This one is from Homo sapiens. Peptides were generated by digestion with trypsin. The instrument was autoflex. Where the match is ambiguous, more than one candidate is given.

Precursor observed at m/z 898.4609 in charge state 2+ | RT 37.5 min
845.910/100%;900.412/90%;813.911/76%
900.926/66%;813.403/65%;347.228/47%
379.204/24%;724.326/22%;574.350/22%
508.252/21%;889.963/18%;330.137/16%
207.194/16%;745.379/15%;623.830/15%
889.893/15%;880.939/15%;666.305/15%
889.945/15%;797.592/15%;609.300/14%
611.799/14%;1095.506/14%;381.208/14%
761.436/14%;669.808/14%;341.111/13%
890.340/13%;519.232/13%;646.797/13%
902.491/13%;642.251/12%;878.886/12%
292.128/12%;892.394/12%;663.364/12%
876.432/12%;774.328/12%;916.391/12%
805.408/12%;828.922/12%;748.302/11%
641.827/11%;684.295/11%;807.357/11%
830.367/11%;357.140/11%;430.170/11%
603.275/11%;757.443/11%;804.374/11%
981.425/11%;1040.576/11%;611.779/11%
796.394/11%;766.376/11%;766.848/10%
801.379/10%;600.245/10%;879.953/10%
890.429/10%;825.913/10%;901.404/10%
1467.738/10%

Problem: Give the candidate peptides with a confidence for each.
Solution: {"LGHAETDEQLQNIISK": "very strong, 99%"}

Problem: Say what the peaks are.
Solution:
813.91 → y14++ isotope
813.40 → y14++
347.23 → y3
379.20 → b4
724.33 → b7
574.35 → y5
508.25 → b5
889.95 → prec-NH3++
609.30 → b6
603.28 → b11-NH3++
981.43 → b9
611.78 → b11++

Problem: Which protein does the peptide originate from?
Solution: Proteasome adapter and scaffold protein ECM29 (ECPAS, Q5VYK3), residues 23 to 38.